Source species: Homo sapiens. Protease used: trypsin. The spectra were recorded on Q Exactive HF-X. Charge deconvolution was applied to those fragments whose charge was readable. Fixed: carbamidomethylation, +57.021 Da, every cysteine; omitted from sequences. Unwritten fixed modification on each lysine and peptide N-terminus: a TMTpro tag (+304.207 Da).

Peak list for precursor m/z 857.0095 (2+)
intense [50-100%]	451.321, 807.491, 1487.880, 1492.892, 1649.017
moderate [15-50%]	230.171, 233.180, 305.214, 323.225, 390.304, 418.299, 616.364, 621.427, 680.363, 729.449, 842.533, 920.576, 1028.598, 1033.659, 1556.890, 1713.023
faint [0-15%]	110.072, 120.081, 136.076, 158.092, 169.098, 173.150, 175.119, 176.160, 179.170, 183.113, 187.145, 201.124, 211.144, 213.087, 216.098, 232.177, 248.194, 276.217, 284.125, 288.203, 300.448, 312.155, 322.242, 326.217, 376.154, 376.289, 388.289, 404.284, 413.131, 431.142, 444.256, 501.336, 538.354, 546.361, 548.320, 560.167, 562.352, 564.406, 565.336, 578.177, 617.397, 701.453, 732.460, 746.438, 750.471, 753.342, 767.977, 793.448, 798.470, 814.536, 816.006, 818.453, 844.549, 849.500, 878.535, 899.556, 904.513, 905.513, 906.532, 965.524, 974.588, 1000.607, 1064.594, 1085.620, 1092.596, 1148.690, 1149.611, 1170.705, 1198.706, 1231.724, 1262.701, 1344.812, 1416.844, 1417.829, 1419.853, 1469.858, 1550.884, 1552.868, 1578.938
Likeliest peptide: LM(ox)DLLGEGLK, confident, 99%
Chemical formula: C64[13C]14H135N13[15N]4O22S; Intensity explained: 48%; Backbone bonds with an ion: 9 of 9; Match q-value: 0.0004; From protein: Arginine--tRNA ligase, cytoplasmic (RARS1, P54136); Protein positions: 462-471
Ion assignments:
y1+ 451.32
y2+ 564.41
y3+ 621.43
y4+ 750.47
y5+ 807.49
y6+ 920.58
y7+ 1033.66
y8+ 1148.69
b1+ 418.30
b2+ 565.34
b3+ 680.36
b4+ 793.45
b5+ 906.53
b7+ 1092.60
b8+ 1149.61
b9+ 1262.70
y4-H2O+ 732.46
y9-CH4SO+ 1231.72
b2-CH4SO+ 501.34
b3-CH4SO+ 616.36
b4-CH4SO+ 729.45
b5-CH4SO+ 842.53
b6-CH4SO+ 899.56
b7-CH4SO+ 1028.60
b8-CH4SO+ 1085.62
b9-CH4SO+ 1198.71
a1+ 390.30
a5+ 878.54
a7+ 1064.59
p+ 1713.02
int(M(ox)DL) 376.15
tag ion 305.21